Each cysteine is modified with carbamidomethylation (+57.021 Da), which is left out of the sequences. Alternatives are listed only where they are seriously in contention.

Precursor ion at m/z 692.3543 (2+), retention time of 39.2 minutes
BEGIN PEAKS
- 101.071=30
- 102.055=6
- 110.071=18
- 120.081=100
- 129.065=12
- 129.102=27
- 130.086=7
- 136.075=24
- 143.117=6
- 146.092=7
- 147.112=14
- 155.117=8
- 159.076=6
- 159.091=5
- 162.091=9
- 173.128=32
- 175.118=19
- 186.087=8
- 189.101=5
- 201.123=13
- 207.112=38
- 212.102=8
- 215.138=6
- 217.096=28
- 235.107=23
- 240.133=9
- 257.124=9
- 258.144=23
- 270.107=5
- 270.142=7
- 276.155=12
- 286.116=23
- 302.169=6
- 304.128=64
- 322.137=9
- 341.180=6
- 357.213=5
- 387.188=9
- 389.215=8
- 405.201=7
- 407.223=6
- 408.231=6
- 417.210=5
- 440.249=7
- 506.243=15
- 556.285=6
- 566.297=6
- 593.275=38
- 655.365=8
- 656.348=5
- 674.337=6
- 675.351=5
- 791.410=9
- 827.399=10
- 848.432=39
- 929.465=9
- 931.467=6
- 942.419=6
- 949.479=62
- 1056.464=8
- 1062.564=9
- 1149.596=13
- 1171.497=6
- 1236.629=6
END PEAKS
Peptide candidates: {"FSSITGVVSTEEK": "very high"}
Modified residues: none; Monoisotopic mass: 1382.6929 Da; Share of listed intensity explained: 68%; Species: Phaeodactylum tricornutum
Peaks accounted for:
120.081	imm(F)
304.128	b3-H2O
949.479	y9
848.432	y8
593.275	y5
207.112	a2
173.128	SI-CO internal
217.096	b2-H2O
129.102	y1-H2O
258.144	y2-H2O
235.107	b2
506.243	y4
147.112	y1
201.123	SI internal
1149.596	y11
276.155	y2
322.137	b3
791.410	y7
1062.564	y10
387.188	y3-H2O
405.201	y3
130.086	y1-NH3
931.467	y9-H2O
159.076	TG internal
302.169	SIT internal
215.138	IT internal
674.337	y6-H2O
1236.629	y12
566.297	y11-H2O 2+
102.055	imm(E)
417.210	b4-H2O
357.213	TGVV internal

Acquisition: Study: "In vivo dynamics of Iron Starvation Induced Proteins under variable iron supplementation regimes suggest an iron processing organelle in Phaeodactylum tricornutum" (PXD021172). The biological source of the sample is Phaeodactylum tricornutum. Conditions of this sample: material: cells. Digested with trypsin. For these measurements the instrument was Q Exactive Plus.